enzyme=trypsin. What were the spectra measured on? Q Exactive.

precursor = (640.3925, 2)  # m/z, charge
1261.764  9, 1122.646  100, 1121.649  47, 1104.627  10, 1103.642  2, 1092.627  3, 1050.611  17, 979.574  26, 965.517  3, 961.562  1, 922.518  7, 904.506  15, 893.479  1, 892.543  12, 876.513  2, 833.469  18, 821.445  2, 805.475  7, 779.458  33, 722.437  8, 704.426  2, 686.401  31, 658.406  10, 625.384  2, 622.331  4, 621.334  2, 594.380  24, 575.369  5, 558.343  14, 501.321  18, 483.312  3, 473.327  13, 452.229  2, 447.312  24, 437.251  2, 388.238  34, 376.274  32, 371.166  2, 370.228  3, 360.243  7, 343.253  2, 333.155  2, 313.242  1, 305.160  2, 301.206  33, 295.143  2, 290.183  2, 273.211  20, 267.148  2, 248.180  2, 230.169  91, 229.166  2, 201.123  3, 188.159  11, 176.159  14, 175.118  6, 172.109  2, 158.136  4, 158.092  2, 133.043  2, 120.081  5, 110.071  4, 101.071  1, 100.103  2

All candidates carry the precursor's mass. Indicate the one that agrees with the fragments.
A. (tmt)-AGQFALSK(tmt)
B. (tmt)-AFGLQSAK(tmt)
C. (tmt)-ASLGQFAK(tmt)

The peptide is (tmt)-ASLGQFAK(tmt) (C).

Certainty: 0.99
Fragment matches:
  101.07 Q immonium
  120.08 F immonium
  201.12 internal SL
  230.17 whole tag
  273.21 a1
  301.21 b1
  333.16 internal GQF
  360.24 a2
  370.23 b2-H2O
  376.27 y1
  388.24 b2
  447.31 y2
  473.33 a3
  483.31 b3-H2O
  501.32 b3
  558.34 b4
  594.38 y3
  658.41 a5
  686.40 b5
  704.43 y4-H2O
  722.44 y4
  779.46 y5
  805.48 a6
  833.47 b6
  876.51 a7
  892.54 y6
  904.51 b7
  961.56 y7-H2O
  979.57 y7